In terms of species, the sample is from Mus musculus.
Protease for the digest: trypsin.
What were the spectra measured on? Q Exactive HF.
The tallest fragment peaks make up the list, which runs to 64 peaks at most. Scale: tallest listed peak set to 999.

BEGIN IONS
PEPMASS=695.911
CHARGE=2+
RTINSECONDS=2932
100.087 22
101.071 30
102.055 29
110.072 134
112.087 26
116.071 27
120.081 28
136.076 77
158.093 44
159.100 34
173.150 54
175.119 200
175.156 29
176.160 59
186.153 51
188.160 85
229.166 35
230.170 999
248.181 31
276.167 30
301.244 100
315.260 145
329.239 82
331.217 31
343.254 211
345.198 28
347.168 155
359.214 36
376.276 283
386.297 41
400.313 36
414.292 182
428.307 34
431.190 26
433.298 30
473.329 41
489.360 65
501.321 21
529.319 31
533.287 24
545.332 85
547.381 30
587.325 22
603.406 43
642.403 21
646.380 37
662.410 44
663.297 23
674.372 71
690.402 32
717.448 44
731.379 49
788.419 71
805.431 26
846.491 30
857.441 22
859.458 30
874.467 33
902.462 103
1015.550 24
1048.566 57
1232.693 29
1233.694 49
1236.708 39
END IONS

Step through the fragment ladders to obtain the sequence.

Precursor m/z 695.911, charge 2+, neutral mass 1389.807 Da.

With water plus a proton (19.018) as the starting point, the y ladder from the C-terminus reads:
y1 376.276: +357.258 = K(+229.16)
y2 489.360: +113.084 = L/I
y3 603.406: +114.046 = N
y4 717.448: +114.042 = N
y5 846.491: +129.043 = E
y7 1048.566: +202.075 = a gap, perhaps A + M, or D + S
From the last y ion up to MH+: 342.25 = L/I with the terminal +229.16

From the N-terminus, the b series, with one proton (1.007) as its origin:
b1 343.254: +342.247 = L/I with the terminal +229.16
b2 414.292: +71.038 = A
b3 545.332: +131.040 = M
b4 674.372: +129.040 = E
b5 788.419: +114.047 = N
b6 902.462: +114.043 = N
b7 1015.550: +113.088 = L/I
Step from the last b ion to MH+ less water: 357.25 = K(+229.16)

Match: (tmt)-LAMENNIK(tmt), calculated mass 1389.806 Da. Caveat: nothing in these steps tells L from I.

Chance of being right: 0.99
Fragment ions: 376.276 (y1), 489.360 (y2), 603.406 (y3), 717.448 (y4), 846.491 (y5), 1048.566 (y7), 343.254 (b1), 414.292 (b2), 545.332 (b3), 674.372 (b4), 788.419 (b5), 902.462 (b6), 1015.550 (b7), 315.260 (a1), 386.297 (a2), 646.380 (a4), 874.467 (a6), 102.055 (immonium E), 230.170 (intact tag)